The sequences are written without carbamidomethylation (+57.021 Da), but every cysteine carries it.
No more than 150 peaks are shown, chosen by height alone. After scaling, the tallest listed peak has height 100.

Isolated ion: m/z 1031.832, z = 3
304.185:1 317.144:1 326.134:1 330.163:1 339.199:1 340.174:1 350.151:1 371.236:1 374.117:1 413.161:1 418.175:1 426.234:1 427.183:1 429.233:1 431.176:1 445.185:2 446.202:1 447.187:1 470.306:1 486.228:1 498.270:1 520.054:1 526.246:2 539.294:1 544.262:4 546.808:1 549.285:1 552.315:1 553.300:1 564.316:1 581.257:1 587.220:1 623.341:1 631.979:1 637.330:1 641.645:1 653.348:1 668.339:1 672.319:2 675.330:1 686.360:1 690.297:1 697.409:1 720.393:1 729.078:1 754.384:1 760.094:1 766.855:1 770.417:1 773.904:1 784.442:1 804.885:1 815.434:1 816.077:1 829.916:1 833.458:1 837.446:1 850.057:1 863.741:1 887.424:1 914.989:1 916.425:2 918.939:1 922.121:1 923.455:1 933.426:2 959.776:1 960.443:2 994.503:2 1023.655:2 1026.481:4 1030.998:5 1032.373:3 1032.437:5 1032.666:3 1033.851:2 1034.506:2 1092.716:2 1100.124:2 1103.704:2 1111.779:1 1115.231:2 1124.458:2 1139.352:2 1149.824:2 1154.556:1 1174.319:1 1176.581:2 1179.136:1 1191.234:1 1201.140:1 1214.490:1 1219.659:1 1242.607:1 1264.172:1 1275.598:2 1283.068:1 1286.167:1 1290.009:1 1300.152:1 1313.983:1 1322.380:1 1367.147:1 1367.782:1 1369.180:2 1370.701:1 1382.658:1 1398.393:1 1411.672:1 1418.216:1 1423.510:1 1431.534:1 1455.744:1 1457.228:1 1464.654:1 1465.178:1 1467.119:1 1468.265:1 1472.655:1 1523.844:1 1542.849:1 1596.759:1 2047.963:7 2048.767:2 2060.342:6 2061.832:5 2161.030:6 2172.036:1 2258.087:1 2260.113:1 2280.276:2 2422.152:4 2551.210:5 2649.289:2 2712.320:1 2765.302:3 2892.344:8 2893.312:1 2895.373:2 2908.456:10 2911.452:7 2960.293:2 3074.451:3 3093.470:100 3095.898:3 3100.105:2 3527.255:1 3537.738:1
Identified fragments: y4 at 552.315, y11 at 1219.659, y16++ at 923.455, y18 +SD at 2047.963, y19 +L at 2161.030, y20++ +F at 1154.556, y21 +N at 2422.152, y22++ +Q at 1275.598, y23 +V at 2649.289, y24++ +D at 1382.658, y25 +E at 2893.312, b3 +SIE at 330.163, b4 +D at 445.185, b5 +V at 544.262, b6 +Q at 672.319, b8 +NF at 933.426, b4-H2O at 427.183, b5-H2O at 526.246, p at 3093.470
Interpretation: SIEDVQNFLSDCTIHDGVAGVHFIYTR
Chance of being right: 0.90
Modified residues: only the fixed ones | Backbone bonds with an ion: 11 of 26 | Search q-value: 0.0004 | Source protein: Heterogeneous nuclear ribonucleoprotein F (Hnrnpf, Q9Z2X1) | Organism: Mus musculus | Measured neutral mass: 3092.474 Da | Specificity: one end was not made by the enzyme | Residues whose order the peaks leave open: S1-I2, S10-D11, C12-D16, G17-F23, I24-R27

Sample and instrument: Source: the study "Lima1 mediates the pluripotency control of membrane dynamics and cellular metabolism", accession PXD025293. The sample was taken from Mus musculus. Proteolytic enzyme: trypsin. Spectrometer: timsTOF Pro. Multiply charged fragments may be listed at their singly charged m/z, since the data were charge-deconvoluted.